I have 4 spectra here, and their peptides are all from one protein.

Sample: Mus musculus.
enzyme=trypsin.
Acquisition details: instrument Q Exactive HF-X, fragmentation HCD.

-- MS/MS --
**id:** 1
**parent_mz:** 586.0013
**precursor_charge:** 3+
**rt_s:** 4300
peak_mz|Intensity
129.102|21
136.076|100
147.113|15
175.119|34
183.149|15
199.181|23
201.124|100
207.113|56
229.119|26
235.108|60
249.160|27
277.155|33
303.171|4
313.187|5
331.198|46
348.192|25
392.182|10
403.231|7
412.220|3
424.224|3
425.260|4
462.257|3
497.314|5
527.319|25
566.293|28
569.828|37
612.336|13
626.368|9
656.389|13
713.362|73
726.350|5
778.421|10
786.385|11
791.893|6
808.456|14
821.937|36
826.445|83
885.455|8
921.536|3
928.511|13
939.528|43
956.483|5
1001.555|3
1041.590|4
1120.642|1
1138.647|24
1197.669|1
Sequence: DLYLIPLSAKDPVPSK
Match confidence: 99%
Labelled peaks: a2 = 201.124; immonium Y = 136.076; y3 = 331.198; y11 2+ = 569.828; b2 = 229.119; y5 = 527.319; y11 = 1138.647; y1-H2O = 129.102; y1 = 147.113; PLSAKD internal = 612.336; y9 = 928.511; b3 = 392.182; y12 2+ = 626.368; y3-H2O = 313.187; y10 = 1041.590; AKDP internal = 412.220; y11-H2O = 1120.642

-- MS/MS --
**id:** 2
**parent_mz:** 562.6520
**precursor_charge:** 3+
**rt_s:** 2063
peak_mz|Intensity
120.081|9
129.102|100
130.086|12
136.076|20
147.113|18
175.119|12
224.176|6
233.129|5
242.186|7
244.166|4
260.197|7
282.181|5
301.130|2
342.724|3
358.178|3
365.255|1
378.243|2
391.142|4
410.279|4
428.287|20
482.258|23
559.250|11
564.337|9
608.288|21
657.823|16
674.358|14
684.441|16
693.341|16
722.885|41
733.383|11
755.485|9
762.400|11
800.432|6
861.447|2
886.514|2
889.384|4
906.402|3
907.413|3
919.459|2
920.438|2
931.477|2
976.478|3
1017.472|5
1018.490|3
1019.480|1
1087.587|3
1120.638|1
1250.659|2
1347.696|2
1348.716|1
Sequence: KLPPYSNMAGAKPAIK
Match confidence: 99%
Labelled peaks: y1-H2O = 129.102; y14 2+ = 722.885; y14 3+ = 482.258; y4 = 428.287; immonium Y = 136.076; y1 = 147.113; y7 = 684.441; y13 2+ = 674.358; y1-NH3 = 130.086; PPYSN internal = 559.250; y8 = 755.485; y2 = 260.197; b2 = 242.186; b2-H2O = 224.176; b7 = 800.432; PAI internal = 282.181; y4-H2O = 410.279; y11 = 1087.587; PPY internal = 358.178; y7 2+ = 342.724; y8 2+ = 378.243; y9 = 886.514; b8 = 931.477; y12 = 1250.659

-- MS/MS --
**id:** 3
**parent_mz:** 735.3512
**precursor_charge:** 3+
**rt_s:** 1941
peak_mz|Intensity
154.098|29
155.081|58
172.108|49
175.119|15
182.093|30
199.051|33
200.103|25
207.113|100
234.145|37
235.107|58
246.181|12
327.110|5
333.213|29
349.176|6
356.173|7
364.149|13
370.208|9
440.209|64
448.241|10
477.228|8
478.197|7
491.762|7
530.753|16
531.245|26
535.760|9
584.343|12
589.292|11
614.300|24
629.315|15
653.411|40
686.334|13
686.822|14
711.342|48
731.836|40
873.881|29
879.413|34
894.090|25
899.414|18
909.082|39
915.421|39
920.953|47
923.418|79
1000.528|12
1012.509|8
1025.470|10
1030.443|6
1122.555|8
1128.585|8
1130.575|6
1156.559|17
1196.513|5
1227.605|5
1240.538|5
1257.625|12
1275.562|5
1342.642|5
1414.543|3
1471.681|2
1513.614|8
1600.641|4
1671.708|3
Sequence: SFEPSGKESVGSTLSPHQDSK
Match confidence: 98%
Labelled peaks: a2 = 207.113; b2 = 235.107; y6 = 711.342; y18 2+ = 920.953; y2 = 234.145; y5 = 614.300; y11 = 1156.559; b3 = 364.149; PSGK internal = 370.208; y9 = 1012.509; y4 = 477.228; y6 2+ = 356.173; y3 = 349.176; b13-H2O = 1275.562; y13 = 1342.642; y14 = 1471.681

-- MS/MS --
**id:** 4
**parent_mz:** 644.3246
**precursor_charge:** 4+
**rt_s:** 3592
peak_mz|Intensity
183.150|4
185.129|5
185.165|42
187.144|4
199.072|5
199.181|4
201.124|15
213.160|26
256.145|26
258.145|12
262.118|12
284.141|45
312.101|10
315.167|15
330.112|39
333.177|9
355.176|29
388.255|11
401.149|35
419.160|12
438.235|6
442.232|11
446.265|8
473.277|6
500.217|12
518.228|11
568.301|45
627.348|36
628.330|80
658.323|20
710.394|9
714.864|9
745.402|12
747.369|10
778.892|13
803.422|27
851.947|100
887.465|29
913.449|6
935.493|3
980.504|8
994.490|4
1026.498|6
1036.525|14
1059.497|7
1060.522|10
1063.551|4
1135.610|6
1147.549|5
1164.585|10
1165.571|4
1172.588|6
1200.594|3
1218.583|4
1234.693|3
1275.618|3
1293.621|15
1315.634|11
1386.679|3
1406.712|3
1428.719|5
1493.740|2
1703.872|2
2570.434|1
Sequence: ESMAVPWAPGENAVLRPEHDIQK
Match confidence: 99%
Labelled peaks: y15 2+ = 851.947; y15 3+ = 568.301; b3-H2O = 330.112; b4-H2O = 401.149; PWA internal = 355.176; y16 2+ = 887.465; y14 2+ = 803.422; b4 = 419.160; y2-NH3 = 258.145; b5-H2O = 500.217; b5 = 518.228; y3 = 388.255; y12 2+ = 710.394; y17 2+ = 980.504; b2-H2O = 199.072; y10 = 1234.693

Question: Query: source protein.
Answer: Death-inducer obliterator 1 (Dido1, Q8C9B9).